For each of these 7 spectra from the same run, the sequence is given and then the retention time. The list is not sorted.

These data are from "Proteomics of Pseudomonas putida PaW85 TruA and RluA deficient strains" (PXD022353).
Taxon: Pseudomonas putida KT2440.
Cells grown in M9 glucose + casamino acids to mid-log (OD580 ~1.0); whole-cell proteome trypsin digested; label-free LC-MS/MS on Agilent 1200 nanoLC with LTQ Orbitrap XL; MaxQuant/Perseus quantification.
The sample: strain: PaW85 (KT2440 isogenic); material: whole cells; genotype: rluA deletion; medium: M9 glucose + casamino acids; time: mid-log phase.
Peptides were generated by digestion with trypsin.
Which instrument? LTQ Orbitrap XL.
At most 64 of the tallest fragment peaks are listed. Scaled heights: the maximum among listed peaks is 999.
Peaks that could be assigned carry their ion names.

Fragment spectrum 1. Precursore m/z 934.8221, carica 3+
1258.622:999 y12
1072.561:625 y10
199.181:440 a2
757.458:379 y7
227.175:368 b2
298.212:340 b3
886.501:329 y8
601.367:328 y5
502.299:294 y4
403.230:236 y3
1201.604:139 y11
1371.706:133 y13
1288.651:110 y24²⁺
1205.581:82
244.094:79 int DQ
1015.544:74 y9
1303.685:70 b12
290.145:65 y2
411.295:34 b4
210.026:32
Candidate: IIALYKDGQSVDQLGEGEEGVVVLDR
ID confidence: 0.99
RT: 172.8 min

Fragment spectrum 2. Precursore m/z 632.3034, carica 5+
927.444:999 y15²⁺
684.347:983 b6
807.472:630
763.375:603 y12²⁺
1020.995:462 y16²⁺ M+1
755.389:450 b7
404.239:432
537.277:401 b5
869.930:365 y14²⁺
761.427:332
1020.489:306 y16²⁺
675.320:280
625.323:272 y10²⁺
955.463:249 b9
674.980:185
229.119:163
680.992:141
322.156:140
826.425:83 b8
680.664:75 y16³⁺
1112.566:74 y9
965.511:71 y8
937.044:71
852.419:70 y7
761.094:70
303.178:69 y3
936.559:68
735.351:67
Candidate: LHTANFAAEYWDNVFEHFLEEYKAGR
ID confidence: 0.99
RT: 258.5 min

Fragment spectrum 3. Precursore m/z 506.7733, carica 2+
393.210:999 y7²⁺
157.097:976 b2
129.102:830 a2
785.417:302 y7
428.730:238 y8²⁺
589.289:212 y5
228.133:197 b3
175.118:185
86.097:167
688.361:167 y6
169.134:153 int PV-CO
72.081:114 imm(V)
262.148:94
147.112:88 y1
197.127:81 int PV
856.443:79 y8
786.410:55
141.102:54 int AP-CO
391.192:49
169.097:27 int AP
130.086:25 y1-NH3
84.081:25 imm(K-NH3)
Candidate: GVAPVEQANK
ID confidence: 0.99
RT: 36.5 min

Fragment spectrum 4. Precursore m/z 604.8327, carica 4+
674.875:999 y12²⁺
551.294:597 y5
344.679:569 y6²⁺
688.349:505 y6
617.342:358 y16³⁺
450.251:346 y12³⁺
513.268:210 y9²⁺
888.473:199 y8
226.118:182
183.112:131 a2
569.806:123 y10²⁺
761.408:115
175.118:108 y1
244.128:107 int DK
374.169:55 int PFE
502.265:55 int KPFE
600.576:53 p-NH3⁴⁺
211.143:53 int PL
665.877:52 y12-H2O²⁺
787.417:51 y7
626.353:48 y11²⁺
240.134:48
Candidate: [Gln->pyro-Glu]-QVIDKPFEKPLLHTVHGVGYR
ID confidence: 0.99
RT: 133.6 min

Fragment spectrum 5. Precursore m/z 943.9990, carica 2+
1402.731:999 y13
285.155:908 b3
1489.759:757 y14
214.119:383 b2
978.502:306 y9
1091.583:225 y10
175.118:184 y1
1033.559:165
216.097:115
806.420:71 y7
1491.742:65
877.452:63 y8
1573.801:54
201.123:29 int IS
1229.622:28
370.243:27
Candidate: VNAISPDVITAFNAALDR
ID confidence: 0.99
RT: 221.1 min

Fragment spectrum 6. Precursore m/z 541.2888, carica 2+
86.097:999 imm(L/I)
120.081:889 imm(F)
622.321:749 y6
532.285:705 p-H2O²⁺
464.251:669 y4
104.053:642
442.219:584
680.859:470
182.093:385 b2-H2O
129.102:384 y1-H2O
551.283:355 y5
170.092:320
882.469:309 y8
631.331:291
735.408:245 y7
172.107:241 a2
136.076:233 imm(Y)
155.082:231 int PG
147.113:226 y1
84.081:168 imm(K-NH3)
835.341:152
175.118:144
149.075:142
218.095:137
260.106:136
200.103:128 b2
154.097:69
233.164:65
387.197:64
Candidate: QAFIASPGYK
ID confidence: 0.99
RT: 92.3 min

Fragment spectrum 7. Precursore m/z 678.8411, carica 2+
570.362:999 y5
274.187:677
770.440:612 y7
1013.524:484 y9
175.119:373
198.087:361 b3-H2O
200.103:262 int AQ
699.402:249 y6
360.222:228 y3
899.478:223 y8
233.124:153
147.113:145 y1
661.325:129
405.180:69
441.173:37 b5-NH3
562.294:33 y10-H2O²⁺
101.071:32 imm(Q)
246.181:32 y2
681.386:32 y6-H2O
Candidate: GSAQNEAEPINVK
ID confidence: 0.99
RT: 60.5 min